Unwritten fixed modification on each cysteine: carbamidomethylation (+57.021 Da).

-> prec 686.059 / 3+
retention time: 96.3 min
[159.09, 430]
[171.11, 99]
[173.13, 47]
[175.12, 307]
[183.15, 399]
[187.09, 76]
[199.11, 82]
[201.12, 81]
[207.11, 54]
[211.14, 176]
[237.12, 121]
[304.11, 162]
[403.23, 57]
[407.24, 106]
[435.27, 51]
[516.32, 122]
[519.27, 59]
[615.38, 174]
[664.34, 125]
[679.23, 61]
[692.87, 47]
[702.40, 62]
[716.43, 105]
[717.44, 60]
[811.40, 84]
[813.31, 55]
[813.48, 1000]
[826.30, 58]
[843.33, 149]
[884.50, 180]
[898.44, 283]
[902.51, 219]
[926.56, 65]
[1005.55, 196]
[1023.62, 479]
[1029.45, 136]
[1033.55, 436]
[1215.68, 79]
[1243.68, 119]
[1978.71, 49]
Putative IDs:
* TYARPIISMPLPTVLLDR	high
Modifications: none; Elemental formula: C94H158N24O25S; Protein: Dmx like 2 (DMXL2, F1MWB8); Organism: Bos taurus; Measured neutral mass: 2055.155 Da
Peak annotations:
[159.09, 430] = n/a
[171.11, 99] = PT-CO internal
[173.13, 47] = IS-CO internal
[175.12, 307] = y(1)
[183.15, 399] = PI-CO internal
[187.09, 76] = n/a
[199.11, 82] = PT internal
[201.12, 81] = IS internal
[207.11, 54] = n/a
[211.14, 176] = PI internal
[237.12, 121] = a(2)
[304.11, 162] = n/a
[403.23, 57] = y(3)
[407.24, 106] = y(7)++
[435.27, 51] = n/a
[516.32, 122] = y(4)
[519.27, 59] = n/a
[615.38, 174] = y(5)
[664.34, 125] = n/a
[679.23, 61] = n/a
[692.87, 47] = n/a
[702.40, 62] = b(6)
[716.43, 105] = y(6)
[717.44, 60] = n/a
[811.40, 84] = n/a
[813.31, 55] = n/a
[813.48, 1000] = y(7)
[826.30, 58] = n/a
[843.33, 149] = n/a
[884.50, 180] = b(8)-H2O
[898.44, 283] = n/a
[902.51, 219] = b(8)
[926.56, 65] = y(8)
[1005.55, 196] = a(9)
[1023.62, 479] = y(9)
[1029.45, 136] = n/a
[1033.55, 436] = b(9)
[1215.68, 79] = n/a
[1243.68, 119] = b(11)
[1978.71, 49] = n/a
Looks chimeric with: QHEDGEFWMSFNDFLR (3+, m/z 686.63): y(3) 435.27, y(5) 664.34, y(6) 811.40, b(7) 843.33, y(7) 898.44

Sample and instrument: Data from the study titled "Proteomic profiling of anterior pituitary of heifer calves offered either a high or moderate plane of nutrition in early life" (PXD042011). The specimen is from Bos taurus. Sample conditions: material: anterior pituitary; time: 21 weeks of age. The proteins were cleaved with trypsin. Setup: Q Exactive HF, HCD.